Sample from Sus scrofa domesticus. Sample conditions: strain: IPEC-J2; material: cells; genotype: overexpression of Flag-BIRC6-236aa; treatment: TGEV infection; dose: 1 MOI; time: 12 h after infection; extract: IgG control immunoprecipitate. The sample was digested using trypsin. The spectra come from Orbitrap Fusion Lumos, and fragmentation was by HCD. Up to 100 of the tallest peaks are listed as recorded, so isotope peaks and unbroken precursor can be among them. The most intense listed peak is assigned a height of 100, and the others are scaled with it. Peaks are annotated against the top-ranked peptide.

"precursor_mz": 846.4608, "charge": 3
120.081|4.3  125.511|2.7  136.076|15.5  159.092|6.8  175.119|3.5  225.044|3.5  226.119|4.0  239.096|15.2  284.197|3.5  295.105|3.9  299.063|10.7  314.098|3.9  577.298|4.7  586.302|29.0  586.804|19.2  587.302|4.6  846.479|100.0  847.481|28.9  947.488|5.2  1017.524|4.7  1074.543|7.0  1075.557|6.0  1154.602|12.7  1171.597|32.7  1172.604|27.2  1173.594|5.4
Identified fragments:
| m/z | ion |
|---|---|
| 159.092 | imm W |
| 175.119 | y_1+ |
| 226.119 | internal PGA |
| 284.197 | b_3+ |
| 577.298 | y_11-H2O++ |
| 586.302 | y_11++ |
| 586.804 | y_11++ isotope |
| 587.302 | y_11++ 2nd isotope |
| 1017.524 | y_9+ |
| 1074.543 | y_10+ |
| 1154.602 | b_10+ |
| 1171.597 | y_11+ |
| 1172.604 | y_11+ isotope |
Top hit: GLLWLLEEEALVPGATEDALLER
Assignment confidence: strong, 90%
PTMs: none
Elemental formula: C115H185N27O37
Calculated monoisotopic mass: 2536.3425 Da
Error: +7.1 ppm
Intensity explained: 44%
Backbone bonds with an ion: 6 of 22
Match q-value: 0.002
Measured neutral mass: 2536.361 Da
Order taken from the database: G1-L3, W4-A10, L11-V12, A15-E22